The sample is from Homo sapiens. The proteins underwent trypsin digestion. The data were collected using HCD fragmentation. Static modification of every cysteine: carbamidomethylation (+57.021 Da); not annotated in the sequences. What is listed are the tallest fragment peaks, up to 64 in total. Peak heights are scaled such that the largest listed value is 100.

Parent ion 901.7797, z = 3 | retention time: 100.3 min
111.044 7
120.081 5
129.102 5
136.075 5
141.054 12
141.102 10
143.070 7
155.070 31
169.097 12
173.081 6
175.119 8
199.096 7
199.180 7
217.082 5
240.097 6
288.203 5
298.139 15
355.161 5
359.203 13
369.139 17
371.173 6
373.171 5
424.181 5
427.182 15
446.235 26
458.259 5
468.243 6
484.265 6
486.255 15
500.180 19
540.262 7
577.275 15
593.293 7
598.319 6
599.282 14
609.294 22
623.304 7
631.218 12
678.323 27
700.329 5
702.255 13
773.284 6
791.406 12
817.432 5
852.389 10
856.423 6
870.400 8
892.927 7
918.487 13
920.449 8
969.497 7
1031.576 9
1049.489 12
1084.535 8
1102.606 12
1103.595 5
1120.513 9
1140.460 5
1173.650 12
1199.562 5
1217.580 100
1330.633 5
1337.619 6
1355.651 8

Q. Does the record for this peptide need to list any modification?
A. Reportable modification: yes; deamidation on N2.

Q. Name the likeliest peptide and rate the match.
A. LN[Deamidated]GTVPCLLDTSTIPAEELTMSPSR (0.99)

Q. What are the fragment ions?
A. 141.102 = int PA-CO | 169.097 = int PA | 175.119 = y1 | 217.082 = int DT | 298.139 = int PAE | 359.203 = y3 | 371.173 = int PCL | 373.171 = int N[Deamidated]GTV | 427.182 = int PAEE | 446.235 = y4 | 458.259 = a5 | 468.243 = b5-H2O | 486.255 = b5 | 540.262 = int PAEEL | 577.275 = y5 | 599.282 = int PCLLD | 609.294 = y11 2+ | 678.323 = y6 | 700.329 = int PCLLDT | 791.406 = y7 | 856.423 = b8 | 920.449 = y8 | 969.497 = b9 | 1049.489 = y9 | 1084.535 = b10 | 1199.562 = y11-H2O | 1217.580 = y11 | 1355.651 = b13-H2O

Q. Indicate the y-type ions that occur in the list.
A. y1, y3, y4, y5, y6, y7, y8, y9 and y11.

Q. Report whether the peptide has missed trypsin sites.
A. No site was missed.

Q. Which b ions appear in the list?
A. b5, b8, b9 and b10.